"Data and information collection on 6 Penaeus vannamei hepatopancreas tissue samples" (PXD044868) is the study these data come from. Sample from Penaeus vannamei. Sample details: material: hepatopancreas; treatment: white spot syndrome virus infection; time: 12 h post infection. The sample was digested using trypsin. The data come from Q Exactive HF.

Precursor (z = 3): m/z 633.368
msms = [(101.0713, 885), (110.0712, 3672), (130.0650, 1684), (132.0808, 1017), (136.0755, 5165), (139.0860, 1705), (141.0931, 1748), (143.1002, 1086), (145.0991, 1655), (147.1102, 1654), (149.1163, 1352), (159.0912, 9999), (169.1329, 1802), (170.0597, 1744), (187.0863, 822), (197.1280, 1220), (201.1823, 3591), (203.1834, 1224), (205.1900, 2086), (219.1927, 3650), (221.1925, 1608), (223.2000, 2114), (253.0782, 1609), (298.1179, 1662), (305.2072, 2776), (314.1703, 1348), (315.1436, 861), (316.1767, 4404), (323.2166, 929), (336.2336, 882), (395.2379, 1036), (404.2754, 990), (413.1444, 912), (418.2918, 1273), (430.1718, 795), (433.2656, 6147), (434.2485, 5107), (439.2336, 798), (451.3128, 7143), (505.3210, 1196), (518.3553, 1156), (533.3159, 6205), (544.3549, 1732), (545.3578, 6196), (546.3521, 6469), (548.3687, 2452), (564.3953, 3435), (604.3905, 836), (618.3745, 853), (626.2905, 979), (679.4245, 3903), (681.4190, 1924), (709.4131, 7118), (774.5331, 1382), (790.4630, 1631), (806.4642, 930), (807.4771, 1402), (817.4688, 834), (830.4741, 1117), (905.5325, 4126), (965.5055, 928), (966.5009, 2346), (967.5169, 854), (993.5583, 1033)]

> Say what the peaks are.
| m/z | ion |
|---|---|
| 451.3128 | y1 |
| 564.3953 | y2 |
| 679.4245 | y3 |
| 807.4771 | y4 |
| 993.5583 | y5 |
| 433.2656 | b1 |
| 546.3521 | b2 |
| 709.4131 | b3 |
| 806.4642 | b4 |
| 905.5325 | b5 |
| 790.4630 | y4-17 |
| 395.2379 | y4-18^2 |
| 518.3553 | a2 |
| 681.4190 | a3 |
| 169.1329 | int(PV-28) |
| 197.1280 | int(PV) |
| 315.1436 | int(WQ) |
| 430.1718 | int(WQD) |
| 626.2905 | int(PVWQD) |
| 101.0713 | Q immonium |
| 136.0755 | Y immonium |
| 159.0912 | W immonium |
| 305.2072 | tag ion |

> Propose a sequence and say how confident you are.
[iTRAQ8plex]-QLYPVWQDLK[iTRAQ8plex]
Certainty: 0.99

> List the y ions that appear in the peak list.
y1, y2, y3, y4 and y5.

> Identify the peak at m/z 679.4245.
The ion y3 accounts for m/z 679.4245: the last 3 residues (DLK), charge 1+.

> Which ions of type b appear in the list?
b1, b2, b3, b4 and b5.